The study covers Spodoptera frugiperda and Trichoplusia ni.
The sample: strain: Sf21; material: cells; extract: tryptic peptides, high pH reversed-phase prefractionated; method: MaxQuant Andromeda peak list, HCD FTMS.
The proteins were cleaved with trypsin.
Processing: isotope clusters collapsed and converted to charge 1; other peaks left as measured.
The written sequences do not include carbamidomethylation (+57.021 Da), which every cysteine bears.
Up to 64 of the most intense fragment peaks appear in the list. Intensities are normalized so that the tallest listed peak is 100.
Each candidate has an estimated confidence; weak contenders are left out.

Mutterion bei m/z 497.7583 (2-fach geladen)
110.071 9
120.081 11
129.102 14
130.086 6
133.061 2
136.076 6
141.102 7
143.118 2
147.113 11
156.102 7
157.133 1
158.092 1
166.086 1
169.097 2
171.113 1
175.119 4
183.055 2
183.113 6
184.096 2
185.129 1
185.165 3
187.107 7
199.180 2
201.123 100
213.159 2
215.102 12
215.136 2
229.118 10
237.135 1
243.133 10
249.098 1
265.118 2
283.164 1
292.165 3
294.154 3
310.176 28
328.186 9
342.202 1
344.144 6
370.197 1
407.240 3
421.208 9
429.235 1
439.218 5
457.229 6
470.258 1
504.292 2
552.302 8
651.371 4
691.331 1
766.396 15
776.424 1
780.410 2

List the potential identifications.
DIDVLEYK [0.99]

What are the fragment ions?
a2 = 201.123, y2 = 310.176, y6 = 766.396, y1-H2O = 129.102, int. DV = 215.102, y1 = 147.113, int. LE = 243.133, b2 = 229.118, int. IDV = 328.186, y3-H2O = 421.208, y4 = 552.302, int. DV-CO = 187.107, immonium Y = 136.076, int. DVLE = 457.229, b3 = 344.144, y1-NH3 = 130.086, y3 = 439.218, y5 = 651.371, y2-H2O = 292.165, int. VL-CO = 185.165, int. VL = 213.159, int. VLE = 342.202

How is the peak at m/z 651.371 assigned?
That peak, m/z 651.371, is y5: the last 5 residues (VLEYK), charge 1+.

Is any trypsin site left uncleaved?
No site was missed.

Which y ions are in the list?
y1, y2, y3, y4, y5 and y6.